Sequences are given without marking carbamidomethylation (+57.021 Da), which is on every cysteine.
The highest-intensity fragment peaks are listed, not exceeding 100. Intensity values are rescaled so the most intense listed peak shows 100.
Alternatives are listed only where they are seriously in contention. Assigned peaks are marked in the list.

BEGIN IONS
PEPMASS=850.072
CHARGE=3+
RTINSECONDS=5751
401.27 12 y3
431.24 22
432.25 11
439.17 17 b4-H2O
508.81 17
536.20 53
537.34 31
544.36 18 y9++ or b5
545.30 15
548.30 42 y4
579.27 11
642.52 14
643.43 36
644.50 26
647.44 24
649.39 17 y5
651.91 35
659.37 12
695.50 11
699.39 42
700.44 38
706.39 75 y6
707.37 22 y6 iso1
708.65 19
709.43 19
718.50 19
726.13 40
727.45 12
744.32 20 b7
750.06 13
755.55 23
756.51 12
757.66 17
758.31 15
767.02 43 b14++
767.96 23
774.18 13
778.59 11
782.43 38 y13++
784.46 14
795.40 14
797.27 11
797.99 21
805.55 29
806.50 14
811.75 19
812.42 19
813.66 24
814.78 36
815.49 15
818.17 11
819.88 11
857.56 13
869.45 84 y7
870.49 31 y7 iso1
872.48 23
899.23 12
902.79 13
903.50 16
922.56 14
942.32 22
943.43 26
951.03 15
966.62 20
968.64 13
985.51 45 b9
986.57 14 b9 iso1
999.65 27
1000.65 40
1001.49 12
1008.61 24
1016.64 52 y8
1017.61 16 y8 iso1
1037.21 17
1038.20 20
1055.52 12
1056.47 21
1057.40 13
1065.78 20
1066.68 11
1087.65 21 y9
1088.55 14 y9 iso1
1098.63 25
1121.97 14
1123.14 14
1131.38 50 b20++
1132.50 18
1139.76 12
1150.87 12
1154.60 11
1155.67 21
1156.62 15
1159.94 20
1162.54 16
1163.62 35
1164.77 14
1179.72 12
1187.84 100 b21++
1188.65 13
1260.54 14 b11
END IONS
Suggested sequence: ETPESAEIQFQSNAFYGTM(ox)LLR (near certain, 99%)
Mods: oxidation on M19
Molecular formula: C112H170N28O38S
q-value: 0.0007
Residues the ladder does not order: E1-E7, I8-Q9, F10-Q11, S12-N13

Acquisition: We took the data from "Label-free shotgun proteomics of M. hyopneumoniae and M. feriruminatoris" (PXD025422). Species in the dataset: Mesomycoplasma hyopneumoniae 232 and Mycoplasma feriruminatoris. The sample: strain: 232; material: cells; medium: Hayflick medium without glucose with 0.5% sodium pyruvate; time: 48 h growth. Cleaved with trypsin. The measurements used LTQ Orbitrap Velos as the mass spectrometer and CID for fragmentation. Fragment tolerance: 0.5 m/z.